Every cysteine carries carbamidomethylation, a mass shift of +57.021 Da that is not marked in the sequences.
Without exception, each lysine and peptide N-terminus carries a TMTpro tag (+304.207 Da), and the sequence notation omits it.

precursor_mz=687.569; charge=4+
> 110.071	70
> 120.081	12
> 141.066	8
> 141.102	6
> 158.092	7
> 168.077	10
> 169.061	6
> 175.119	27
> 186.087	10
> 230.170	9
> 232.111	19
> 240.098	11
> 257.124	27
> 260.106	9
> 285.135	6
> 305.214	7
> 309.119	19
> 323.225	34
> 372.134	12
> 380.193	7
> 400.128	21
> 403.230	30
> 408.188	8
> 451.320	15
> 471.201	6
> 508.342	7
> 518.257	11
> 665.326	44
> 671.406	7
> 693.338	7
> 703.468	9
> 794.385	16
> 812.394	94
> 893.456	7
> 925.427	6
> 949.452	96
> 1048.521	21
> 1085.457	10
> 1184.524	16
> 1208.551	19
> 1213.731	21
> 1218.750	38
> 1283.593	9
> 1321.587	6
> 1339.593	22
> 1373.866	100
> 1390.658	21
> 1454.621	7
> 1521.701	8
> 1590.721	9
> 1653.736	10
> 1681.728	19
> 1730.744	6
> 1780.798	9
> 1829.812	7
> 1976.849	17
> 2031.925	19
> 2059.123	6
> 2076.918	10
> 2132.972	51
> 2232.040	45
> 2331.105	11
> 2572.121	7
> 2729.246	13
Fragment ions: 110.071 -> immonium H, 120.081 -> immonium F, 158.092 -> y1-NH3, 175.119 -> y1, 232.111 -> int(CV-CO), 260.106 -> int(CV), 285.135 -> int(HF), 305.214 -> intact tag, 403.230 -> y3, 518.257 -> y4, 665.326 -> y5, 794.385 -> y6-H2O, 812.394 -> y6, 949.452 -> y7, 1048.521 -> y8, 1085.457 -> y18-NH3++, 1208.551 -> y9, 1321.587 -> y10-H2O, 1339.593 -> y10, 1390.658 -> b11-H2O, 1454.621 -> y11, 1521.701 -> b12-H2O, 1681.728 -> b13-H2O, 1780.798 -> b14-H2O
First choice: QGACVVTGSEDMCVHFFDVER (confidence 99%)
PTMs: only the fixed ones
Molecular formula: C110[13C]7H180N30[15N]2O38S3
Monoisotopic mass: 2746.2474 Da
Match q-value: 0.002

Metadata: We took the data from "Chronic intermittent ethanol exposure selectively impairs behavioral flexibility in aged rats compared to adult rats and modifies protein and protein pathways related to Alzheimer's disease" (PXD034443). The specimen is from Rattus norvegicus. Experimental condition: material: hippocampus; time: young adult (8 weeks old at start); tmt mix: ethanol gavage and water gavage rats; fraction: 19. Digestion of the proteins employed trypsin. The data come from Q Exactive HF.